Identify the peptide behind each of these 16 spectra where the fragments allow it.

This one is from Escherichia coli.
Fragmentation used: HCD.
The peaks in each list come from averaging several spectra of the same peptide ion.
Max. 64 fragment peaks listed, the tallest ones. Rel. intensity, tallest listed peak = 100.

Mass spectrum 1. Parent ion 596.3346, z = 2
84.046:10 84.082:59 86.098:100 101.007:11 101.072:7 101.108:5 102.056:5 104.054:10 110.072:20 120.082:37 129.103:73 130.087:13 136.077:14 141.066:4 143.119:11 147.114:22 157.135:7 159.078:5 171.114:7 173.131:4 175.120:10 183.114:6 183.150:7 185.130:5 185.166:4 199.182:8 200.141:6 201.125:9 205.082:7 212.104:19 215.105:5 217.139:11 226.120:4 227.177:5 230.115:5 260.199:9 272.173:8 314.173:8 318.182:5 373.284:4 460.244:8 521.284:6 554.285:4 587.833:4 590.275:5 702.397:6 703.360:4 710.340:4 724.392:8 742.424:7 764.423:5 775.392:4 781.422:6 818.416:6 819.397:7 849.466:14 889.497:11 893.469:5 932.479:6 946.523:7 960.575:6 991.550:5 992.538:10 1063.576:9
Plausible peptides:
* KAVEFQ(+0.98)DILK	0.99
Cleavages seen: 7 of 9
Source protein: Aspartate ammonia-lyase (aspA, P0AC38)
Location: 177-186
Protein's organism: Escherichia coli
Fragment annotation:
84.046  imm E-18
84.082  imm K-17
86.098  imm L/I
101.108  a1
102.056  imm E
120.082  imm F
129.103  y1-18
130.087  y1-17
147.114  y1
183.114  b2-17
200.141  b2
260.199  y2
373.284  y3
764.423  y6
819.397  b7
893.469  y7
932.479  b8
992.538  y8
1063.576  y9

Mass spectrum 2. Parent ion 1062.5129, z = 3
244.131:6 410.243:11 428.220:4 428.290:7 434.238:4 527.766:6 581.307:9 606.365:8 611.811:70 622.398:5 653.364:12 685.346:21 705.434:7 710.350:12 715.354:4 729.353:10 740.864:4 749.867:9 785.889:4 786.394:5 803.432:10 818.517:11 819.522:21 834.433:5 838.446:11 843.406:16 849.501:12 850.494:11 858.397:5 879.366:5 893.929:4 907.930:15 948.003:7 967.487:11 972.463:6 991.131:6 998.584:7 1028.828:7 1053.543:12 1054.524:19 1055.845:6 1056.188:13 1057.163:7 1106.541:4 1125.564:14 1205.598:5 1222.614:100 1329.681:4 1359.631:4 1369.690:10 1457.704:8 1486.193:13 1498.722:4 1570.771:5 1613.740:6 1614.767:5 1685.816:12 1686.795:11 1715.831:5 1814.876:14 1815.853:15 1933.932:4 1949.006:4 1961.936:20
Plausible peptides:
* VLGCQAVTCVAREELDEFPASEKEFTSAR	0.90
Cleavages seen: 12 of 28
Source protein: NAD-dependent dihydropyrimidine dehydrogenase subunit PreT (preT, P76440)
Location: 274-302
Protein's organism: Escherichia coli
Fragment annotation:
434.238  y4
527.766  y9^2
581.307  y5
611.811  y11^2
685.346  y12^2
710.350  y6
740.864  y13-18^2
749.867  y13^2
838.446  y7
858.397  b9-17
967.487  y8
1054.524  y9
1106.541  y19^2
1125.564  y10
1205.598  y11-17
1222.614  y11
1369.690  y12
1498.722  y13
1613.740  y14
1614.767  y14 M+1

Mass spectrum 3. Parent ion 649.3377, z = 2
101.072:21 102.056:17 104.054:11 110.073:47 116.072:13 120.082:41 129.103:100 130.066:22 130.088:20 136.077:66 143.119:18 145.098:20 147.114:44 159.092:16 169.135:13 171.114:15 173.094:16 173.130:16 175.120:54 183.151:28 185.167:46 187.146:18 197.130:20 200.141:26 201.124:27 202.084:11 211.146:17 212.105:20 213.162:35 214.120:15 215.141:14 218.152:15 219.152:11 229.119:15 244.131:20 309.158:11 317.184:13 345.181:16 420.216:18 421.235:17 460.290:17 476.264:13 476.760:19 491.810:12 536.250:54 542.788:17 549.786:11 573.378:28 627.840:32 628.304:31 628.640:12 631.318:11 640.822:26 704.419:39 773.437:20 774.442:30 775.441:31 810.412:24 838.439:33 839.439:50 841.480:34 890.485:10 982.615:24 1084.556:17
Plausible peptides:
* (+43.01)-GIDQHMLATLR	0.99
Cleavages seen: 6 of 10
Source protein: Thymidylate kinase (tmk, P0A720)
Location: 114-124
Protein's organism: Escherichia coli
Fragment annotation:
101.072  imm Q
104.054  imm M
110.073  imm H
175.120  y1
214.120  b2
460.290  y4
476.264  y8-18^2
476.760  y8-17^2
542.788  y9^2
573.378  y5
640.822  prec-17^2
704.419  y6
841.480  y7
1084.556  y9

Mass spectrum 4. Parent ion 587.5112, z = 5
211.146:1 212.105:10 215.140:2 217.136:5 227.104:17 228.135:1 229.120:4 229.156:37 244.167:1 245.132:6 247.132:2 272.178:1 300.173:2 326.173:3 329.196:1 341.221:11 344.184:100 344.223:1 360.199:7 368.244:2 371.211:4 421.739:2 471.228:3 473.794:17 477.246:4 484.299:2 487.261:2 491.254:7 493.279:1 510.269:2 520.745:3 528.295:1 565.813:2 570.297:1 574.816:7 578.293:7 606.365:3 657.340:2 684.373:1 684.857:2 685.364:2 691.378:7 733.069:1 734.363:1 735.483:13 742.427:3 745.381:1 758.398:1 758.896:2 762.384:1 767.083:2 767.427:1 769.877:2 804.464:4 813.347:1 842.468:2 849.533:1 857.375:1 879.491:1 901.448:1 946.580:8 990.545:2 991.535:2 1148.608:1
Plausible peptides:
* SLKEKTQSLFANAFGYPATHTIQAPGR	0.90
Cleavages seen: 7 of 26
Source protein: Galactokinase (galK, P0A6T3)
Location: 2-28
Protein's organism: Escherichia coli
Fragment annotation:
329.196  y3
528.295  y5
565.813  y11-18^2
574.816  y11^2
684.857  y13^2
685.364  y13^2 M+1
742.427  y7
758.398  y14^2
758.896  y14^2 M+1
879.491  y8
1148.608  y11

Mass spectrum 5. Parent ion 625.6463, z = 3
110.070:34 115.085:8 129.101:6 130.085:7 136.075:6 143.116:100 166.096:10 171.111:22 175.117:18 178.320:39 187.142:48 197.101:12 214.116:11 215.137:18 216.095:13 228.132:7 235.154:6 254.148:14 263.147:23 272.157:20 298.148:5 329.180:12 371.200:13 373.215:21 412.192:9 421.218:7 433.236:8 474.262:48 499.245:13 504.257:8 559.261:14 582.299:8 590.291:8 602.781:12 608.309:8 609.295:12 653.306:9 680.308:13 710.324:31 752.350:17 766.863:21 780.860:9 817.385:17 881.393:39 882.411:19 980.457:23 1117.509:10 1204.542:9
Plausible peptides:
* (+71.04)-GITINTSHVEYDTPTR	0.99
Cleavages seen: 12 of 15
Fragment annotation:
110.070  imm H
136.075  imm Y
175.117  y1
329.180  int. TIN
373.215  y3
474.262  y4
559.261  y9^2
602.781  y10^2
653.306  y11^2
710.324  y12^2
752.350  y6
766.863  y13^2
817.385  y14^2
881.393  y7
882.411  y7 M+1
980.457  y8
1117.509  y9
1204.542  y10

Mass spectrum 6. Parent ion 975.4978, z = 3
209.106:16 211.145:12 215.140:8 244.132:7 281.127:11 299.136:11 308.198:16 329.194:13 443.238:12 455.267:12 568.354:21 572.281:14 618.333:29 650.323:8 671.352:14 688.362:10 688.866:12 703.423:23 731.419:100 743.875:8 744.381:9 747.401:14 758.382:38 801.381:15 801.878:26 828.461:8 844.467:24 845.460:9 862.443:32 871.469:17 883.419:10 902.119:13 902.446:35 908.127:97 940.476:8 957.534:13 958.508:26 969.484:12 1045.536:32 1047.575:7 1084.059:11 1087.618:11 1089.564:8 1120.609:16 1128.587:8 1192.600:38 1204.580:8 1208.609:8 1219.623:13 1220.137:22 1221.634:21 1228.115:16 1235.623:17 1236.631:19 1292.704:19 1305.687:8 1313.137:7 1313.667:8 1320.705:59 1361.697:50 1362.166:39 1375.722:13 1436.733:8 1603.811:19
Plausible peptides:
* ITTFDNRPLYVPNSLF(+0.98)SSISVENPGR	0.90
Cleavages seen: 11 of 25
Source protein: Low conductance mechanosensitive channel YnaI (ynaI, P0AEB5)
Location: 206-231
Protein's organism: Escherichia coli
Fragment annotation:
215.140  b2
281.127  int. PNS-18
299.136  int. PNS
329.194  y3
443.238  y4
572.281  y5
671.352  y6
758.382  y7
871.469  y8
940.476  b16^2
958.508  y9
1045.536  y10
1084.059  b19^2
1221.634  b10
1292.704  a11
1320.705  b11

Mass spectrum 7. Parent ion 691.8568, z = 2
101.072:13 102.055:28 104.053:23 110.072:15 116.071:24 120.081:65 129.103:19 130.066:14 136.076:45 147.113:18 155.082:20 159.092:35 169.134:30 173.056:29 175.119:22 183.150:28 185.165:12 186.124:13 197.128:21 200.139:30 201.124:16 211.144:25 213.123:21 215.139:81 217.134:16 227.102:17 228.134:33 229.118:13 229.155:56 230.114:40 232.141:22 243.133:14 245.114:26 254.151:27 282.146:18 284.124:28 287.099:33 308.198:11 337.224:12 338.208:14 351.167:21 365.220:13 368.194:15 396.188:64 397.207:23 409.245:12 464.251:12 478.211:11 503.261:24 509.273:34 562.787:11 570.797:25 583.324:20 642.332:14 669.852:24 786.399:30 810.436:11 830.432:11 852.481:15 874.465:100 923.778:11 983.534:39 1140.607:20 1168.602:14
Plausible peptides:
* (+43.01)-ENLGSGFISLFR	0.90
Cleavages seen: 4 of 11
Source protein: Signal recognition particle receptor FtsY (ftsY, P10121)
Location: 208-219
Protein's organism: Escherichia coli
Fragment annotation:
102.055  imm E
120.081  imm F
173.056  b1
175.119  y1
287.099  b2
983.534  y9

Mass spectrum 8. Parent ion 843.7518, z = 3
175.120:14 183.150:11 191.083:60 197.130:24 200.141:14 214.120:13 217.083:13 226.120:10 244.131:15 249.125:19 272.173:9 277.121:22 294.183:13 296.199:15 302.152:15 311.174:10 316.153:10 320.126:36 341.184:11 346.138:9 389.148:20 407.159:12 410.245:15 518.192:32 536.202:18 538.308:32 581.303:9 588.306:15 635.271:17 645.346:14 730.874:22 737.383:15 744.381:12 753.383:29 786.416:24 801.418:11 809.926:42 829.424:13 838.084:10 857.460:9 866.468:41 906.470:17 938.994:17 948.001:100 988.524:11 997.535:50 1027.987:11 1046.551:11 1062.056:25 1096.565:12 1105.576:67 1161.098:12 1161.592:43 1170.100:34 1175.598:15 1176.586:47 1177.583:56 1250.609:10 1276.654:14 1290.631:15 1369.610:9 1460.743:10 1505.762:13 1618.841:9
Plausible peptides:
* (+43.01)-FESEVYILSKDEGGRHTPFFK	0.99
Cleavages seen: 13 of 20
Fragment annotation:
191.083  b1
217.083  int. ES
244.131  int. KD
294.183  y2
311.174  y5-18^2
316.153  int. SEV
320.126  b2
389.148  b3-18
407.159  b3
518.192  b4-18
536.202  b4
538.308  y4
588.306  y10^2
635.271  b5
737.383  y19^3
744.381  y13-18^2
753.383  y13^2
801.418  y14-17^2
809.926  y14^2
838.084  prec-17^3
857.460  y15-18^2
866.468  y15^2
938.994  y16-18^2
948.001  y16^2
988.524  y17-18^2
997.535  y17^2
1046.551  y9
1062.056  y18^2
1096.565  y19-18^2
1105.576  y19^2
1161.098  y20-18^2
1161.592  y20-17^2
1170.100  y20^2
1175.598  y10
1290.631  y11
1505.762  y13
1618.841  y14

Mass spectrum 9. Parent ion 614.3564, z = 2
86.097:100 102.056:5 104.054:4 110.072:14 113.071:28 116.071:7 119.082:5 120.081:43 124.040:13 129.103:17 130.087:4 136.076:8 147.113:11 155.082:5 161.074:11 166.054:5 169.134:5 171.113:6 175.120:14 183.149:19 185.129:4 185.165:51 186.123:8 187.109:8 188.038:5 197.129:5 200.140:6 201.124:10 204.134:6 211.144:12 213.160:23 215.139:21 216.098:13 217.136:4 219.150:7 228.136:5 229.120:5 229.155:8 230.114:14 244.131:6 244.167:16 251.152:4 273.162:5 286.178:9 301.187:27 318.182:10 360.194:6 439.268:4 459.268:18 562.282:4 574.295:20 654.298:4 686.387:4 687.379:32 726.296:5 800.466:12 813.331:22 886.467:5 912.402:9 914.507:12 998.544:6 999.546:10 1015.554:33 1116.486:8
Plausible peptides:
* VITNLLDNAVR	0.99
Cleavages seen: 7 of 10
Fragment annotation:
86.097  imm L/I
175.120  y1
185.165  a2
213.160  b2
459.268  y4
574.295  y5
687.379  y6
800.466  y7
914.507  y8
1015.554  y9

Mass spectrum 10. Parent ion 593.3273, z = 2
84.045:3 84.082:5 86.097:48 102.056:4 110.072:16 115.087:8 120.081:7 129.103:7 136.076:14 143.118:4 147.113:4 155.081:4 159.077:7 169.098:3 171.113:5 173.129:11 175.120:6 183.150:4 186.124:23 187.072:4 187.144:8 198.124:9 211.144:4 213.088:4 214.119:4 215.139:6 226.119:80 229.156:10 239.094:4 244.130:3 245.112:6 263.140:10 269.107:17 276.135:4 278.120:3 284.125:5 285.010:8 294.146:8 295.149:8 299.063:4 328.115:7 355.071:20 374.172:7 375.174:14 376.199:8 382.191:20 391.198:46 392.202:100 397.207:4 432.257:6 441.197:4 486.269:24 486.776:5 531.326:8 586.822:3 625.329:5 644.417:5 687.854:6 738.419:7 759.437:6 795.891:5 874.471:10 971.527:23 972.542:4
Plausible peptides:
* ITPDDIVTVGR	0.99
Cleavages seen: 7 of 10
Source protein: D-alanyl-D-alanine carboxypeptidase DacD (dacD, P33013)
Location: 82-92
Protein's organism: Escherichia coli
Fragment annotation:
86.097  imm L/I
175.120  y1
187.144  a2
215.139  b2
328.115  int. PDD
432.257  y4
441.197  int. PDDI
486.269  y9^2
486.776  y9^2 M+1
531.326  y5
644.417  y6
759.437  y7
874.471  y8
971.527  y9
972.542  y9 M+1

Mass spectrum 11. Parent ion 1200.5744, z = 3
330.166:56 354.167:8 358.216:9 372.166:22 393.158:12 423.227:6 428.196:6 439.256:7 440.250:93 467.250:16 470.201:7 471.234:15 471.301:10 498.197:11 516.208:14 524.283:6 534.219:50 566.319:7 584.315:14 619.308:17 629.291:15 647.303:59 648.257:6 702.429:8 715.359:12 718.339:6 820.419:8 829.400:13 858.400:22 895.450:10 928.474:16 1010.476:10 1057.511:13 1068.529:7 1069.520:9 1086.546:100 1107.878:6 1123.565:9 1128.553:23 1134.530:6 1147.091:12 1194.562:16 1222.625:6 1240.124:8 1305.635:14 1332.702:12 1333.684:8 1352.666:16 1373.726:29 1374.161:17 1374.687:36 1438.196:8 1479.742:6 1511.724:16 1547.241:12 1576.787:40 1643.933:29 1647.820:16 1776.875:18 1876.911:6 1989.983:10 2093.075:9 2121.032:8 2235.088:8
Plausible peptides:
* FMNLAFQHMADTAERLNEF(+0.98)PEQFEPLFGLR	0.60
Fragment annotation:
393.158  b3
702.429  y6
1107.878  y28^3
1134.530  b19^2
1194.562  prec-18^3
1332.702  y11
1333.684  y11 M+1
1374.687  y23^2
1647.820  b28-18^2
1876.911  b16

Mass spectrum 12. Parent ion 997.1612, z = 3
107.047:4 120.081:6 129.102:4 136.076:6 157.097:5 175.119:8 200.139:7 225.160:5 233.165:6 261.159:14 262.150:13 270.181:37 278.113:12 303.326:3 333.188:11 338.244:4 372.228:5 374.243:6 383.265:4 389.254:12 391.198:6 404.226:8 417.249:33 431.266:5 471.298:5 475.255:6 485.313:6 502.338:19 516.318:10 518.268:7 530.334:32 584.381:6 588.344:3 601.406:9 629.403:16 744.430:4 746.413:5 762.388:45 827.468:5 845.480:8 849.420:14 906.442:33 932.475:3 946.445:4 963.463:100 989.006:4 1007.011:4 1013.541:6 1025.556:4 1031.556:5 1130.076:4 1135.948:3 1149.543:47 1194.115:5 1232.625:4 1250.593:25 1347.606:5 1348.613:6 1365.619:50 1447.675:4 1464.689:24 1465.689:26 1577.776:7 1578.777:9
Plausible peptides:
* YNLLEAETIAAWLAENQQNIEAHYGK	0.60
Fragment annotation:
129.102  y1-18
136.076  imm Y
278.113  b2
391.198  b3
963.463  y17-17^2

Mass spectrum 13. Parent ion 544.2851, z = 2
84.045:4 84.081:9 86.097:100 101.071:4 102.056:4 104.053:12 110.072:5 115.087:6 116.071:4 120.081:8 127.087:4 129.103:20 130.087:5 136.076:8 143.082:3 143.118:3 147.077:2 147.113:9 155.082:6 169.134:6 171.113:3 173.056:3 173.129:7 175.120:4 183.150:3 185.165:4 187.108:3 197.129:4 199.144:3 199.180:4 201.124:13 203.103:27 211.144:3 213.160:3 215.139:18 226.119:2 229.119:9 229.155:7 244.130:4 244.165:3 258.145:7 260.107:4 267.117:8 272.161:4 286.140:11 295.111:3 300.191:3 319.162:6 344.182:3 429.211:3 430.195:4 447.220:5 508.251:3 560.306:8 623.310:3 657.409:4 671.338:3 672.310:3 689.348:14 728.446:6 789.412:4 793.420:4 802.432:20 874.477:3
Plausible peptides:
* DGIIEIQGDK	0.99
Cleavages seen: 7 of 9
Fragment annotation:
84.045  imm E-18
84.081  imm K-17
86.097  imm L/I
101.071  imm Q
102.056  imm E
129.103  y1-18
130.087  y1-17
143.118  int. GI-28
147.113  y1
171.113  int. GI
173.056  b2
244.130  y2-18
258.145  a3
286.140  b3
319.162  y3
429.211  y4-18
430.195  y4-17
447.220  y4
560.306  y5
671.338  y6-18
689.348  y6
802.432  y7

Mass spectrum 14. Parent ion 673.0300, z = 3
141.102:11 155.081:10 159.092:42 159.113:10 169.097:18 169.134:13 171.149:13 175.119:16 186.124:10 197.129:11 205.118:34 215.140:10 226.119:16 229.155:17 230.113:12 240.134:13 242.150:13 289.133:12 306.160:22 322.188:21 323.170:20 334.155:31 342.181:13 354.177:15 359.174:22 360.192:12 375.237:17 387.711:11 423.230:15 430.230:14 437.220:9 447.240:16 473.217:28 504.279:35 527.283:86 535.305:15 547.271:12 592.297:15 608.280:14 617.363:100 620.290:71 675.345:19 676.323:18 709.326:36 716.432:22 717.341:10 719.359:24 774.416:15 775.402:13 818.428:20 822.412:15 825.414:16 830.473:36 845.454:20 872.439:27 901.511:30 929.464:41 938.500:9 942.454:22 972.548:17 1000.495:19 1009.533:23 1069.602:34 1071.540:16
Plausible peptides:
* WFILQ(+0.98)ATSPAANVLETVR	0.99
Cleavages seen: 11 of 17
Source protein: Aminopeptidase N (pepN, P04825)
Location: 749-766
Protein's organism: Escherichia coli
Fragment annotation:
159.092  imm W
175.119  y1
240.134  int. PAA
306.160  a2
334.155  b2
354.177  int. PAAN
375.237  y3
447.240  b3
504.279  y4
535.305  y10^2
617.363  y5
716.432  y6
830.473  y7
901.511  y8
972.548  y9
1069.602  y10

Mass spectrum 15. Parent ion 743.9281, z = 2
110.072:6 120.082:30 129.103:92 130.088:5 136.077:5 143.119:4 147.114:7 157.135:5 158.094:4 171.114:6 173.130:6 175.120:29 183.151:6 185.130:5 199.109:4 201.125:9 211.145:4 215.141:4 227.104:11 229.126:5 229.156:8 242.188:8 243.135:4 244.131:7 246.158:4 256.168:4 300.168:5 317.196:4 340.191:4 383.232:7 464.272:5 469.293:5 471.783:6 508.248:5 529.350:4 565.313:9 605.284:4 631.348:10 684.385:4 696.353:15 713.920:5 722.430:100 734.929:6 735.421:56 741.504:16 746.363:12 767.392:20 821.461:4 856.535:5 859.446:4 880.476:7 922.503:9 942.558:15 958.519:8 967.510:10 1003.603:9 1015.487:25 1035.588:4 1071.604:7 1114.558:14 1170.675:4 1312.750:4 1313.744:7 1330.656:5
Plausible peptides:
* IGNR(+43.01)FDLVLVAAR	0.99
Cleavages seen: 10 of 12
Source protein: DNA-directed RNA polymerase subunit omega (rpoZ, P0A800)
Location: 13-25
Protein's organism: Escherichia coli
Fragment annotation:
120.082  imm F
143.119  a2
158.094  y1-17
171.114  b2
175.120  y1
246.158  y2
300.168  y3-17
317.196  y3
529.350  y5
734.929  prec-18^2
735.421  prec-17^2
741.504  y7
746.363  b6
856.535  y8
859.446  b7
958.519  b8
1003.603  y9
1071.604  b9
1170.675  b10
1312.750  b12

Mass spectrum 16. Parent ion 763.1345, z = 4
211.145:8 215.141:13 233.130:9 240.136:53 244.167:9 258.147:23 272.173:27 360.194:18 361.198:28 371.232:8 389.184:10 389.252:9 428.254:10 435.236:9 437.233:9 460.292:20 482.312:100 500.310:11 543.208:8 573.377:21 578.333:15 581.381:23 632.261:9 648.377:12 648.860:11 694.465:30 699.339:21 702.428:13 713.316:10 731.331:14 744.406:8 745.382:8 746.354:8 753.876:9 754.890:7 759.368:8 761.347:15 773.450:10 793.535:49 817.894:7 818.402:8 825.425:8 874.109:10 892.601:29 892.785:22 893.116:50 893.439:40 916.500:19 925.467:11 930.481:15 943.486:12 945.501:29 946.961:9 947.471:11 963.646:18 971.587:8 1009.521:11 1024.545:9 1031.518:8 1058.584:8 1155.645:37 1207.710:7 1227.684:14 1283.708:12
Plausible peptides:
* (+45.99)-TIIGFGSPNKAGTHDSHGAPLGDAEIALTR	0.90
Cleavages seen: 12 of 29
Source protein: Transketolase 1 (tktA, P27302)
Location: 245-274
Protein's organism: Escherichia coli
Fragment annotation:
233.130  a2
389.184  int. FGSP
389.252  y3
460.292  y4
573.377  y5
578.333  y11^2
702.428  y6
745.382  y15-18^2
773.450  y7
892.785  y27^3
893.116  y27^3 M+1
893.439  y27^3 M+2
925.467  b28^3
930.481  y28^3
945.501  y9
1058.584  y10
1155.645  y11
1283.708  y13